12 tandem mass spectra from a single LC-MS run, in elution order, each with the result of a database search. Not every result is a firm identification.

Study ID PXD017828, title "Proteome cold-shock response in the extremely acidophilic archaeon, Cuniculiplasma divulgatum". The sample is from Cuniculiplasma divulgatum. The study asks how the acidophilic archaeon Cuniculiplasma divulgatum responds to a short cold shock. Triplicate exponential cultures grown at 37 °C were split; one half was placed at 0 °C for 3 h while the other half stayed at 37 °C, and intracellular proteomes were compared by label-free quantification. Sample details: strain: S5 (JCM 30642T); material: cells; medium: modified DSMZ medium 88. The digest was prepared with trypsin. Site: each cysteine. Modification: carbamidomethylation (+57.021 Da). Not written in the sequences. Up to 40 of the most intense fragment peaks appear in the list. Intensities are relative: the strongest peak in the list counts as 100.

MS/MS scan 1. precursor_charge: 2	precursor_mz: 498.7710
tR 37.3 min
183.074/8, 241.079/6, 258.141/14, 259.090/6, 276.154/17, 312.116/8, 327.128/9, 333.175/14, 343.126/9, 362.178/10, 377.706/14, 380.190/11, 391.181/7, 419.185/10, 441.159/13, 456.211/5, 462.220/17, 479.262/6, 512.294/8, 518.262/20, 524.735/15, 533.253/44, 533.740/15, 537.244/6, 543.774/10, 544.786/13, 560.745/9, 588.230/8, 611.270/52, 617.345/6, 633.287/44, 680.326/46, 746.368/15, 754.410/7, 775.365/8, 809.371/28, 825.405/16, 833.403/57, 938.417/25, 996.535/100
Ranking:
1. EIHVIEEK: strong
Elemental formula: C44H73N11O15
Protein: DNA primase DnaG (dnaG, A0A1N5W8K3)
Residues the ladder does not order: E1-I2, I5-E6, E7-K8
Peaks accounted for:
258.14 y_2-H2O
276.15 y_2
362.18 b_3-H2O
377.71 y_6^2
380.19 b_3
479.26 b_4
617.35 y_5
754.41 y_6
996.54 p

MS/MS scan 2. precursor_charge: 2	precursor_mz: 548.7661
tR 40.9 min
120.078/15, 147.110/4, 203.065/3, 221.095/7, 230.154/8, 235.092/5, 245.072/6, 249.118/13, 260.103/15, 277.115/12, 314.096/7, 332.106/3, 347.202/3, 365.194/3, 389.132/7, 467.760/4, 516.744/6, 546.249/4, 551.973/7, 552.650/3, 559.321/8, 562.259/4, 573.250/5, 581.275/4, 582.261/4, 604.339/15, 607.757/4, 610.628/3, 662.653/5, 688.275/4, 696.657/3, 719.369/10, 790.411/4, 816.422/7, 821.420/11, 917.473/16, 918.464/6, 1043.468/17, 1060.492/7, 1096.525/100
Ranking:
1. FETDGSLTAR: strong
Elemental formula: C46H73N13O18
Protein: DNA-directed RNA polymerase subunit Rpo3 (rpo3, A0A1N5VU14)
Residues the ladder does not order: F1-E2, G5-L7, T8-R10
Peaks accounted for:
120.08 imm. F
277.12 b_2
347.20 y_3
604.34 y_6
719.37 y_7
1096.53 p

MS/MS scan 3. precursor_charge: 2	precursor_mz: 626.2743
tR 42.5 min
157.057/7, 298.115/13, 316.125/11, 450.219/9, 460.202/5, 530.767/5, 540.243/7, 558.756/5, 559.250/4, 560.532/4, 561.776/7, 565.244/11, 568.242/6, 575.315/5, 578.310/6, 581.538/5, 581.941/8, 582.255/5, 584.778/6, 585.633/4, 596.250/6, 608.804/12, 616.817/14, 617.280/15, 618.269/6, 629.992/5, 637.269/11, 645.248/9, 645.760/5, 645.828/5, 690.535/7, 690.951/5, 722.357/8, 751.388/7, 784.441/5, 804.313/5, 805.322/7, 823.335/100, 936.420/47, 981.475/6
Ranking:
1. EWIEEDSESK: strong
Elemental formula: C53H78N12O23
Protein: Uncharacterized protein (CPM_1139, A0A1N5UVZ9)
Residues the ladder does not order: E1-W2, S7-K10
Peaks accounted for:
298.12 b_2-H2O
316.13 b_2
450.22 y_4
460.20 y_8-NH3^2
540.24 b_4-H2O
565.24 y_5
805.32 y_7-H2O
823.34 y_7
936.42 y_8

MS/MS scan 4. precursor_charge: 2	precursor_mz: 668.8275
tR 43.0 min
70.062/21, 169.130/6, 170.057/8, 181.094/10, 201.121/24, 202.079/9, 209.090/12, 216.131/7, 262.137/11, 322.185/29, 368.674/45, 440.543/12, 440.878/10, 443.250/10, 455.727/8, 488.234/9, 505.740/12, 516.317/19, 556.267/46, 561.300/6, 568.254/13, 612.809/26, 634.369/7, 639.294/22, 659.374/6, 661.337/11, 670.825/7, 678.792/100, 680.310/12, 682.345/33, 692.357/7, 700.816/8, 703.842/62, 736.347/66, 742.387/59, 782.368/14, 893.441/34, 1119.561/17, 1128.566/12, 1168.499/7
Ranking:
1. WVDTHPIPEDK: strong
Elemental formula: C61H89N15O19
Residues the ladder does not order: W1-H5, P8-E9, D10-K11
Peaks accounted for:
262.14 y_2
368.67 b_6^2
488.23 y_4
639.29 b_5
736.35 b_6

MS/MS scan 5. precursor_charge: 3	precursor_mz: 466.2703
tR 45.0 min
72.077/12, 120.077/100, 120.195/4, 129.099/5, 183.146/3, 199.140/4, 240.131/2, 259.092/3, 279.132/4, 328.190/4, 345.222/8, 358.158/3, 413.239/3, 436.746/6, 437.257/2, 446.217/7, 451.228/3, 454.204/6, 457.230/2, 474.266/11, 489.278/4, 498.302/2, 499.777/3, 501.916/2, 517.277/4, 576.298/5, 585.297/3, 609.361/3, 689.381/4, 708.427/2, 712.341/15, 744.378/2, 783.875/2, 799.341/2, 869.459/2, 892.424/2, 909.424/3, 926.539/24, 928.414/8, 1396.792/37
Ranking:
1. TPITPVVIGDEKK: strong
Elemental formula: C63H109N15O20
Residues the ladder does not order: T1-T4, P5-V6, G9-K13
Peaks accounted for:
413.24 b_4
576.30 y_5
609.36 b_6
689.38 y_6
708.43 b_7

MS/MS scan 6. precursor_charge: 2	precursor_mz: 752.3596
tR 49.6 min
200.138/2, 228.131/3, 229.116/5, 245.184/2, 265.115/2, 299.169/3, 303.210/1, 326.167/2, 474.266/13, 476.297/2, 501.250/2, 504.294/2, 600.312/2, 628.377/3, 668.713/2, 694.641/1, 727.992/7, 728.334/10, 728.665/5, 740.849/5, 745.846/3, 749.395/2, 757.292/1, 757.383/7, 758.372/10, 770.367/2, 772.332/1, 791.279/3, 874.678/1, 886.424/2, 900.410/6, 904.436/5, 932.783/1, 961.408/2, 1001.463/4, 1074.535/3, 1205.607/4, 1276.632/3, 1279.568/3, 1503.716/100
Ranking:
1. EYPLDEPAEDAVR: strong
Elemental formula: C65H98N16O25
Residues the ladder does not order: E1-L4, P7-R13
Peaks accounted for:
265.12 a_2
757.38 y_7
886.42 y_8
1001.46 y_9

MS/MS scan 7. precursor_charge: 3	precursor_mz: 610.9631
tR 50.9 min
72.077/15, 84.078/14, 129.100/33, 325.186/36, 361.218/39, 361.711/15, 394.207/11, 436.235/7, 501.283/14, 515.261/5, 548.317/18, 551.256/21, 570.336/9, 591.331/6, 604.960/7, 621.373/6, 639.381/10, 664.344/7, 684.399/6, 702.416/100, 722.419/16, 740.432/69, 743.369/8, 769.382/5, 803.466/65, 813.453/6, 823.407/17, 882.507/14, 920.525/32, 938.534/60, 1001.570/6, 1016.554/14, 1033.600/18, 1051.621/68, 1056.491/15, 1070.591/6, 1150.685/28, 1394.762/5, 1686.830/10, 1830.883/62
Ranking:
1. GSGGLEHLNSNTIDFNR: strong
Elemental formula: C76H119N25O28
Protein: Aminopeptidase specific for acidic amino acids (CPM_0400, A0A1N5T150)
Residues the ladder does not order: G1-S2, G3-T12, F15-R17
Peaks accounted for:
436.24 y_3
551.26 y_4
604.96 p-H2O^3
664.34 y_5
1686.83 y_15
1830.88 p

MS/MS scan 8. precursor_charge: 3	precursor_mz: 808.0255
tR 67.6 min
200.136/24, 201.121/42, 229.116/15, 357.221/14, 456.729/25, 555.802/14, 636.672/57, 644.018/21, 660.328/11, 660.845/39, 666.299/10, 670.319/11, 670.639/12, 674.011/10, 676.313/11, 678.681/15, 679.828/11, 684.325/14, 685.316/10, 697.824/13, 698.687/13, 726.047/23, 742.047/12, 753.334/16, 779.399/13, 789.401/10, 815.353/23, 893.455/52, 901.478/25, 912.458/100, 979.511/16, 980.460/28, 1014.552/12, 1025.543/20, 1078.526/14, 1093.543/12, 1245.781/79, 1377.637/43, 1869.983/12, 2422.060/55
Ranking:
1. EDYLQQSAFDDVDQFCSLNK: weak
Peaks accounted for:
2422.06 p

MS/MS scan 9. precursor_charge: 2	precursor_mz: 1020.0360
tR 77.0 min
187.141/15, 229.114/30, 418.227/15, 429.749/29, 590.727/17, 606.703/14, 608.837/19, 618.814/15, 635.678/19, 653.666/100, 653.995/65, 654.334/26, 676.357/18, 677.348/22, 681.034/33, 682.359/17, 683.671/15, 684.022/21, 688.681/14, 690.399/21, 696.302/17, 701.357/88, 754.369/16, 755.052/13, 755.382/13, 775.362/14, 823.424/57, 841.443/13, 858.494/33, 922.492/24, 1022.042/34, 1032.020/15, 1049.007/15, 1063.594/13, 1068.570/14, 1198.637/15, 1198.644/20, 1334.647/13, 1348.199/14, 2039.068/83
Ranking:
1. LTGIENNVYLVFADTELK: weak
Peaks accounted for:
187.14 a_2
676.36 y_6
823.42 y_7
841.44 b_8
922.49 y_8
1198.64 y_10
1198.64 b_11-H2O
2039.07 p

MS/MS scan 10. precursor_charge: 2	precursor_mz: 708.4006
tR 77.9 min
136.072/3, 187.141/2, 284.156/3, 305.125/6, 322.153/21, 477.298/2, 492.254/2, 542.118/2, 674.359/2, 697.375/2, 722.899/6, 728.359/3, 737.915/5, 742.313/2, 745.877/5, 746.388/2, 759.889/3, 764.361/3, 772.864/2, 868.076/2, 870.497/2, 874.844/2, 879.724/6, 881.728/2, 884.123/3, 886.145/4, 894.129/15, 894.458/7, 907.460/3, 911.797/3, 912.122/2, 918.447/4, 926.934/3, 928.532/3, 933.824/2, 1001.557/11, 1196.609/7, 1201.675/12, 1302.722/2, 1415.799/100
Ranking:
1. ITSLGDDLIDILK: strong
Elemental formula: C63H110N14O22
Residues the ladder does not order: S3-L4, G5-K13
Peaks accounted for:
187.14 a_2
284.16 b_3-H2O
1001.56 y_9
1201.68 y_11
1302.72 y_12
1415.80 p

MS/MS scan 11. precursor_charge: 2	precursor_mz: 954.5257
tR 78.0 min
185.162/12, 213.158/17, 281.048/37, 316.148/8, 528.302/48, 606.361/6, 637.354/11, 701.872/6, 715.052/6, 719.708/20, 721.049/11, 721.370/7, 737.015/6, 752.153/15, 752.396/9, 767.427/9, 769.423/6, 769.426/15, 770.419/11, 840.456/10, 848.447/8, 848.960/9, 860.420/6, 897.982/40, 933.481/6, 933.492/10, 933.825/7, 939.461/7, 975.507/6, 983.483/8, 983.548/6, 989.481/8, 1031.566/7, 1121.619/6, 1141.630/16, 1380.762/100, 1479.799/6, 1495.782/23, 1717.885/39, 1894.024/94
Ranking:
1. IVSLDPAASATLYAIGAFK: strong
Elemental formula: C89H142N20O26
Residues the ladder does not order: S3-L4, P6-A8, S9-A10, T11-L12, A14-K19
Peaks accounted for:
185.16 a_2
213.16 b_2
316.15 internal-SLD
528.30 b_5
606.36 y_6
752.40 y_7-NH3
767.43 b_8
769.42 y_7
848.45 y_17^2
897.98 y_18^2
983.55 y_9
1121.62 b_12-H2O
1141.63 y_11
1380.76 y_14
1495.78 y_15

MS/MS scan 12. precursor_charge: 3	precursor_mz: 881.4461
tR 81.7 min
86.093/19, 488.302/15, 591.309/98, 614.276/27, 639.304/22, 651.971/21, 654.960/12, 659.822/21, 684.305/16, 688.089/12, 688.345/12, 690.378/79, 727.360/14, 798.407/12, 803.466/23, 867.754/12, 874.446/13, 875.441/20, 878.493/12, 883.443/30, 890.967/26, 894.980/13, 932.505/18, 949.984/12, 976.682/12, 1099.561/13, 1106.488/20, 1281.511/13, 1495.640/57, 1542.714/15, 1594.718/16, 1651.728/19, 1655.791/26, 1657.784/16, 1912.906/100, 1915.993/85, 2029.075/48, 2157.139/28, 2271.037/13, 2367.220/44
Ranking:
1. EDLQQIQVDLFTLGEHITTQGTR: weak
Peaks accounted for:
86.09 imm. L/I
614.28 b_5
727.36 b_6
875.44 p-H2O^3
949.98 y_17-NH3^2
1099.56 y_10
1915.99 y_17
2029.08 y_18
2157.14 y_19
2367.22 b_21